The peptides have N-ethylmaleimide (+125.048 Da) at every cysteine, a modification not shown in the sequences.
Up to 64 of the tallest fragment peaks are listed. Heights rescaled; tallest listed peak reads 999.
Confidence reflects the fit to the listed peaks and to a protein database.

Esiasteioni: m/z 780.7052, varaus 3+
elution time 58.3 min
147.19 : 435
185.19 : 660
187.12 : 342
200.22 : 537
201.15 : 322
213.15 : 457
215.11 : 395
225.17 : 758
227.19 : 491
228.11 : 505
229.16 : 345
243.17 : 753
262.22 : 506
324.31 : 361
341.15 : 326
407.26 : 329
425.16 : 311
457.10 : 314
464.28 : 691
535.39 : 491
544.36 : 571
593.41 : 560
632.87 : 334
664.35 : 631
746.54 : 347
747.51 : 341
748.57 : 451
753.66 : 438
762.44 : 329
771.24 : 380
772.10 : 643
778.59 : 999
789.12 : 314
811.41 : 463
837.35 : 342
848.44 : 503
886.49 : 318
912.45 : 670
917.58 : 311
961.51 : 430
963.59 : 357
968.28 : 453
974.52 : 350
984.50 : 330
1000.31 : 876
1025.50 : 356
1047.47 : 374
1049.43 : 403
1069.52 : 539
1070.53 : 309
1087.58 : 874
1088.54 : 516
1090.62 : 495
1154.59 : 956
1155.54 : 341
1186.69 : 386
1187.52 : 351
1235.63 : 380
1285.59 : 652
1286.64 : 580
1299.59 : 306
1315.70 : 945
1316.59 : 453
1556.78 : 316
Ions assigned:
  147.19 y1
  225.17 b2-H2O
  243.17 b2
  407.26 y3
  464.28 y4
  544.36 b10^2
  593.41 y5
  664.35 y6
  811.41 y7
  886.49 b8
  912.45 y8
  1000.31 y18^2
  1025.50 y9
  1049.43 y19^2
  1087.58 b10
  1088.54 b10+i
  1154.59 y10
  1155.54 y10+i
  1186.69 b11
  1187.52 b11+i
  1315.70 b12
  1316.59 b12+i
First choice: (+42.01)-LSVSGRDENSVELTM(+15.99)AEGPYK
Probability: 55%
Could also be: something unlisted (45%)
Neutral mass: 2339.094 Da

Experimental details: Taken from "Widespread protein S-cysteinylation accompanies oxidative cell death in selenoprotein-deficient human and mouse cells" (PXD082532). The study's record names Homo sapiens and Mus musculus. Recorded for this sample: extract: in-gel tryptic digest. The protein sample was treated with trypsin for digestion. MS2 spectra: HCD, acquired on Orbitrap Fusion Lumos. Expect fragment mass errors of up to 0.5 m/z.